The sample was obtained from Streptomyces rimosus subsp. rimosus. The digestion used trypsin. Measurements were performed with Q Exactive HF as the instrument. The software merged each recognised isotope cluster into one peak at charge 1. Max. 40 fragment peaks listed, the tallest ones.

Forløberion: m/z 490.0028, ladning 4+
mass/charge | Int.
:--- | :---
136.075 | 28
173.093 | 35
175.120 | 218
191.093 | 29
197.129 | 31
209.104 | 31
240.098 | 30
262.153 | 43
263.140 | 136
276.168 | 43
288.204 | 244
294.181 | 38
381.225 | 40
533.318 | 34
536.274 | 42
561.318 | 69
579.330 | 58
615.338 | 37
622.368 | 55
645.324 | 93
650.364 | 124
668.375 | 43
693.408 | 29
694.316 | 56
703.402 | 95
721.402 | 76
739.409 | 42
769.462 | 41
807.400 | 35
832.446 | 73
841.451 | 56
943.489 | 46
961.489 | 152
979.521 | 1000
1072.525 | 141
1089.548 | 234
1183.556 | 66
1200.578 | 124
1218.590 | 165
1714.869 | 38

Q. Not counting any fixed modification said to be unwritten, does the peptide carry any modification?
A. The answer is no.

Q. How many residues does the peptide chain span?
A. 17 amino acid residues.

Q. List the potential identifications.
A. EIRPTAAEQEEAGRFPR
Probability: 99%

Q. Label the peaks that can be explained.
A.
173.093	internal TA
175.120	y(1)
381.225	b(3)-H2O
536.274	y(9)-H2O++
579.330	b(5)-H2O
615.338	y(5)-NH3
645.324	y(11)++
650.364	b(6)-H2O
668.375	b(6)
703.402	y(6)
721.402	b(7)-H2O
739.409	b(7)
832.446	y(7)
961.489	y(8)
1072.525	y(9)-NH3
1089.548	y(9)
1200.578	y(10)-H2O
1218.590	y(10)
1714.869	y(15)